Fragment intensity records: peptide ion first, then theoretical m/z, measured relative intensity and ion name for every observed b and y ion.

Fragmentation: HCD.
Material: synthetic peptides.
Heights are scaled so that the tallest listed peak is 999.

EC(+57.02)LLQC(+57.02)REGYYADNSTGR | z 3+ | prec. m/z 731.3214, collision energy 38
<peaks>
175.119/190 y(1),
232.140/80 y(2),
290.081/519 b(2),
333.188/90 y(3),
403.165/120 b(3),
420.220/140 y(4),
516.249/60 b(4),
534.263/999 y(5),
649.290/410 y(6),
694.813/80 y(12)++,
720.327/529 y(7),
774.828/350 y(13)++,
829.851/110 b(13)++,
838.858/450 y(14)++,
883.390/360 y(8),
886.872/60 b(14)++,
895.400/490 y(15)++,
951.942/360 y(16)++,
1031.957/30 y(17)++,
1046.454/80 y(9),
1103.475/160 y(10),
1146.503/40 b(9),
1232.518/100 y(11),
1309.566/10 b(10)
</peaks>

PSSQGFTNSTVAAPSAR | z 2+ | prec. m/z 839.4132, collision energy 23
<peaks>
175.119/50 y(1),
185.092/20 b(2),
246.156/10 y(2),
272.124/20 b(3),
333.188/10 y(3),
400.183/170 b(4),
430.241/999 y(4),
457.204/30 b(5),
501.278/400 y(5),
572.315/400 y(6),
604.273/170 b(6),
671.383/130 y(7),
703.855/50 y(14)++,
705.320/90 b(7),
747.371/220 y(15)++,
772.431/110 y(8),
790.887/50 y(16)++,
819.363/80 b(8),
859.463/190 y(9),
906.395/30 b(9),
973.506/180 y(10),
1007.443/20 b(10),
1074.554/340 y(11),
1106.511/130 b(11),
1177.548/150 b(12),
1221.622/110 y(12),
1248.585/380 b(13),
1278.644/250 y(13),
1406.702/20 y(14)
</peaks>

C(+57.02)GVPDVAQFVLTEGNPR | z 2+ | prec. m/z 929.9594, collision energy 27
<peaks>
175.119/163 y(1),
218.059/367 b(2),
272.172/163 y(2),
317.128/877 b(3),
386.215/20 y(3),
443.236/163 y(4),
529.208/61 b(5),
572.279/143 y(5),
628.276/122 b(6),
673.326/265 y(6),
699.313/82 b(7),
771.899/999 y(14)++,
786.410/428 y(7),
821.433/61 y(15)++,
827.372/61 b(8),
885.479/285 y(8),
974.440/61 b(9),
1032.547/367 y(9),
1160.606/285 y(10),
1186.593/61 b(11),
1231.643/449 y(11),
1287.640/20 b(12),
1330.711/82 y(12),
1445.738/61 y(13),
1542.791/734 y(14)
</peaks>